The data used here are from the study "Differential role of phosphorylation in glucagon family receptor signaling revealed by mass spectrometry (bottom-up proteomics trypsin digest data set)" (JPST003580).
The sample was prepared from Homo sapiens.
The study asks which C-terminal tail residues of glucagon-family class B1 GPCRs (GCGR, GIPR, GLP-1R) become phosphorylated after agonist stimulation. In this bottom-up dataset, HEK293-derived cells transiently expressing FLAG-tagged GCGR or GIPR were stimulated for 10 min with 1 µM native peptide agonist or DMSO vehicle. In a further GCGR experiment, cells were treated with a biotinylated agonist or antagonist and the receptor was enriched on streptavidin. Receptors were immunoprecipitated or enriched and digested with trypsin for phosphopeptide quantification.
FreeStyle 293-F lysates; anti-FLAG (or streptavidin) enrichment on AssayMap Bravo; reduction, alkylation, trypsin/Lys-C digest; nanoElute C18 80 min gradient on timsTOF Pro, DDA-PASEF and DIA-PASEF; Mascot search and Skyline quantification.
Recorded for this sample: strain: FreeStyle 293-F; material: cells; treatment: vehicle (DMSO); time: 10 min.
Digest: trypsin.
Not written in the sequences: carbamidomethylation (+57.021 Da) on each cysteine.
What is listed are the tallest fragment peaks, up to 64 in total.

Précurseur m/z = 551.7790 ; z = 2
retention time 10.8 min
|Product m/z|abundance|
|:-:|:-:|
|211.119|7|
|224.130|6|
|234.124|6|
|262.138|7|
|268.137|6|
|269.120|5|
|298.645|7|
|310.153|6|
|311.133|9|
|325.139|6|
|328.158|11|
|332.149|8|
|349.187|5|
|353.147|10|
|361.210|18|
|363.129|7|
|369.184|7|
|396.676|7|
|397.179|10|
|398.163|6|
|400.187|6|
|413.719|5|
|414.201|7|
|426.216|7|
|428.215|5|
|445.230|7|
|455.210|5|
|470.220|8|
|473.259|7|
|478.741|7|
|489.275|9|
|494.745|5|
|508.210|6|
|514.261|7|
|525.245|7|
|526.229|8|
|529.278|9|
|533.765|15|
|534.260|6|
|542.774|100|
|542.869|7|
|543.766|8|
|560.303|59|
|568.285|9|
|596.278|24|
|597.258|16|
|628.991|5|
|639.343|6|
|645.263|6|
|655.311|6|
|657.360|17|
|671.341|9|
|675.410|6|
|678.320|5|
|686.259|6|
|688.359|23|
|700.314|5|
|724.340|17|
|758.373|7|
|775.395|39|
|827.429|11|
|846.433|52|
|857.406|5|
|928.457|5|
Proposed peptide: QQASQAQVDK [99%]
Modifications: none; Chemical formula: C44H75N15O18; Precursor error: +1.8 ppm; Matched intensity: 61%; Bond coverage: 7 of 9; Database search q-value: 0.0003; Measured neutral mass: 1101.543 Da; Cleavage: one end was not made by the enzyme; Order not fixed by the main ion series: D9-K10
Fragment annotation: y(2)+ (262.138), y(3)+ (361.210), y(4)+ (489.275), y(5)+ (560.303), y(6)+ (688.359), y(7)+ (775.395), y(8)+ (846.433), b(3)+ (328.158), y(6)-NH3+ (671.341), y(7)-NH3+ (758.373), y(9)-H2O++ (478.741), b(3)-H2O+ (310.153), b(3)-NH3+ (311.133), b(4)-H2O+ (397.179), b(4)-NH3+ (398.163), b(5)-H2O+ (525.245), b(5)-NH3+ (526.229), b(6)-H2O+ (596.278), b(6)-NH3+ (597.258), b(7)-H2O+ (724.340), parent-H2O++ (542.774), AQVD internal (414.201)